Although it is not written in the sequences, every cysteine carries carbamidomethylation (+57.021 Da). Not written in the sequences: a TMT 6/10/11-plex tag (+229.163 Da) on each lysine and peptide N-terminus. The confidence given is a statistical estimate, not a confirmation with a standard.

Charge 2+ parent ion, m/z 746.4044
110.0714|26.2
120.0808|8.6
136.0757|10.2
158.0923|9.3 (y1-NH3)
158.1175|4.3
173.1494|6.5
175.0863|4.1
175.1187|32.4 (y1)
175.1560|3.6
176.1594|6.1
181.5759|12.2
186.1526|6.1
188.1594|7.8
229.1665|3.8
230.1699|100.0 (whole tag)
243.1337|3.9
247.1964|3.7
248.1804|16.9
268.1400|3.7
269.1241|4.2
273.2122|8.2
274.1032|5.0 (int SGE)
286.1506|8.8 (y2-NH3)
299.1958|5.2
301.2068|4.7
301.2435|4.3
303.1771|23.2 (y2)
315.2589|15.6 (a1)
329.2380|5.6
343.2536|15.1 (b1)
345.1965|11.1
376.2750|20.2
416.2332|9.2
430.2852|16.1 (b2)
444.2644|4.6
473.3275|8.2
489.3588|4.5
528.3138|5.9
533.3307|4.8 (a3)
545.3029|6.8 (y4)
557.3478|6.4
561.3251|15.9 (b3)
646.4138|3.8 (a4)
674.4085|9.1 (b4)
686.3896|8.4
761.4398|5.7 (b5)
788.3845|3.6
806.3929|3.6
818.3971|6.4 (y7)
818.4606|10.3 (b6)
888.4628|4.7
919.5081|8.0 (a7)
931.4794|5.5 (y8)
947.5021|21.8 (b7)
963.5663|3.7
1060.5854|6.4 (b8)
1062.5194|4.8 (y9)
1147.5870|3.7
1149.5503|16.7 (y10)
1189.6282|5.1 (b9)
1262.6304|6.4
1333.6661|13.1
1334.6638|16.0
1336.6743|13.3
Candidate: LSMLSGELEQR
Confidence: 99%
Modified residues: only the fixed ones; Formula: C60[13C]4H111N16[15N]O21S; Theoretical neutral mass: 1490.7966 Da; Bonds covered: 10 of 10; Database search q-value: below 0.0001; Residues whose order the peaks leave open: none

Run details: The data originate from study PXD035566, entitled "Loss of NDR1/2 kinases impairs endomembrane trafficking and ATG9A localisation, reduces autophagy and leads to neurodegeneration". The sample under study is from Mus musculus. Experimental condition: strain: C57BL/6J background; material: hippocampus; time: postnatal day 20; extract: total proteome (phospho-enrichment flow-through), high-pH reversed-phase fraction; tmt mix: 5 control and 5 Ndr1/2 double knockout hippocampi; fraction: high-pH fraction 4. The proteins had been digested by trypsin. Instrument = Orbitrap Eclipse; fragmentation = HCD.